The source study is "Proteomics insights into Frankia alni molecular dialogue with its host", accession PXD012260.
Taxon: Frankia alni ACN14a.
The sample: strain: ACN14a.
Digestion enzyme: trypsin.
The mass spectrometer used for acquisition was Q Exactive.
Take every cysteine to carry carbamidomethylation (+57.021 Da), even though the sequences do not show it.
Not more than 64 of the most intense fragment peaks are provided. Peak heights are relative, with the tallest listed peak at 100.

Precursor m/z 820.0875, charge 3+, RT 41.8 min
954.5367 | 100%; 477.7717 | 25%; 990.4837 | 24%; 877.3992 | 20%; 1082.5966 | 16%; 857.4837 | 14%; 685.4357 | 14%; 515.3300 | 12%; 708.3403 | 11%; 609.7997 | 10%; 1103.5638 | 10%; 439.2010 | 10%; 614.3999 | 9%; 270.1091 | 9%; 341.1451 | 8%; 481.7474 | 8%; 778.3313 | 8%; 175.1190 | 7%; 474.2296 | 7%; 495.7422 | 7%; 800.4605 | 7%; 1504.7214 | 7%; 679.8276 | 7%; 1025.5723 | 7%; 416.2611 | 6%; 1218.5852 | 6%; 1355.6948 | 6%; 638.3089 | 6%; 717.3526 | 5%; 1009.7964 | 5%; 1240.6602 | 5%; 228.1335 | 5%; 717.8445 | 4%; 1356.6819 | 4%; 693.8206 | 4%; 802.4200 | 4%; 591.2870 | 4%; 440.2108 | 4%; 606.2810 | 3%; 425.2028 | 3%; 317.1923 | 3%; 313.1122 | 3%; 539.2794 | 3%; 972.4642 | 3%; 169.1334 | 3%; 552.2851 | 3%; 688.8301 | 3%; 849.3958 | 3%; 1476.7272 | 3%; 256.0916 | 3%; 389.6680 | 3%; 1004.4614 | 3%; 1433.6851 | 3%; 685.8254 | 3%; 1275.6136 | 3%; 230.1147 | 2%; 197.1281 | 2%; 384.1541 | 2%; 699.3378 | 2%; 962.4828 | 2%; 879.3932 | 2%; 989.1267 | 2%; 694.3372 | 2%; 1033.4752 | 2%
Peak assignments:
175.1190	y1 +R
317.1923	y3 +AA
416.2611	y4 +V
515.3300	y5 +V
614.3999	y6 +V
685.4357	y7 +A
800.4605	y8 +D
857.4837	y9 +G
954.5367	y10 +P
477.7717	y10^2
1025.5723	y11 +A
1082.5966	y12 +G
1240.6602	y14 +GT
1355.6948	y15 +D
606.2810	b5
778.3313	b7 +GD
389.6680	b7^2
877.3992	b8 +V
439.2010	b8^2
990.4837	b9 +I
495.7422	b9^2
1103.5638	b10 +I
552.2851	b10^2
1218.5852	b11 +D
609.7997	b11^2
1275.6136	b12 +G
638.3089	b12^2
688.8301	b13^2 +T
1433.6851	b14 +G
717.3526	b14^2
1504.7214	b15 +A
972.4642	b20^2
679.8276	b13-H2O^2
708.3403	b14-H2O^2
962.4828	a9
1476.7272	a15
230.1147	internal TGA
270.1091	internal PGD
341.1451	internal APGD
440.2108	internal PGDAV
539.2794	internal PGDAVV
Sequence: MSLHHGDVIIDGTGAPGDAVVVAAR, confident, 99%
Elemental formula: C105H172N32O34S; Calculated monoisotopic mass: 2457.2434 Da; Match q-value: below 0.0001; Source protein: Effector-associated domain-containing protein (FRAAL5611, Q0RE67); Residues: 238-262